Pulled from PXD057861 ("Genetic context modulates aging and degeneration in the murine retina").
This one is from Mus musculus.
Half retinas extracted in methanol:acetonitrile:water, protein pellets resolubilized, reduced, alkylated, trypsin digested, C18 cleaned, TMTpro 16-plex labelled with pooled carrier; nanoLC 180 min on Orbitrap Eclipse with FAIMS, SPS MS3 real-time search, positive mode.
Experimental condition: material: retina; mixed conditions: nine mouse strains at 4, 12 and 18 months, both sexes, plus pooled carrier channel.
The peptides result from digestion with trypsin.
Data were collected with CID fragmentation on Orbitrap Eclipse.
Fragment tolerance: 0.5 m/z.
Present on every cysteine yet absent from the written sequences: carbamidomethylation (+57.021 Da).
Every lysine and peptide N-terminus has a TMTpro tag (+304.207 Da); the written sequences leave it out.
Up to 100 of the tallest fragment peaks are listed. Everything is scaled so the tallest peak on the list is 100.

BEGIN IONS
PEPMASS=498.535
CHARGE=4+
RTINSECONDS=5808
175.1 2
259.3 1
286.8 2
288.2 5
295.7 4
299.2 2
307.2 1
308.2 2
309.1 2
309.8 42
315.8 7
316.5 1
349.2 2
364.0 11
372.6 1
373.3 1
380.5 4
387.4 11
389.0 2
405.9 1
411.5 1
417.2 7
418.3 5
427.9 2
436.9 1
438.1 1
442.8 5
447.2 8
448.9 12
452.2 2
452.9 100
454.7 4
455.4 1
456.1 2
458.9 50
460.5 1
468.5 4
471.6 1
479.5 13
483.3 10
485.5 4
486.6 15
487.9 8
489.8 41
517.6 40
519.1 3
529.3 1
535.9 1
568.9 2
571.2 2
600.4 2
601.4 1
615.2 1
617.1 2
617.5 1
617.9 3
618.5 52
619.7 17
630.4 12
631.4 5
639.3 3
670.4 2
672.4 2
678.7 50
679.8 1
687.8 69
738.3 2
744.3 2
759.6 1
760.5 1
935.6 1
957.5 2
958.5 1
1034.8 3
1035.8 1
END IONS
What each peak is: y(1)+ 175.1, y(2)+ 288.2, b(3)++ 309.8, y(5)++ 315.8, y(3)+ 387.4, y(8)++ 479.5, b(7)++ or b(2)+ 517.6, b(3)+ 618.5, b(3)+ 13C 619.7, y(5)+ 630.4, y(5)+ 13C 631.4, y(12)++ 687.8, b(7)+ 1034.8, b(7)+ 13C 1035.8
Candidates, best first:
1. LVTPGYVPTEQDVLR 0.99
Mods: only the fixed ones
Elemental formula: C84[13C]7H148N20[15N]2O27
Calculated mass: 1990.1060 Da
Explained intensity: 41%
Bond coverage: 6 of 14
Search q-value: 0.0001
Protein's organism: Mus musculus
Observed mass: 1990.111 Da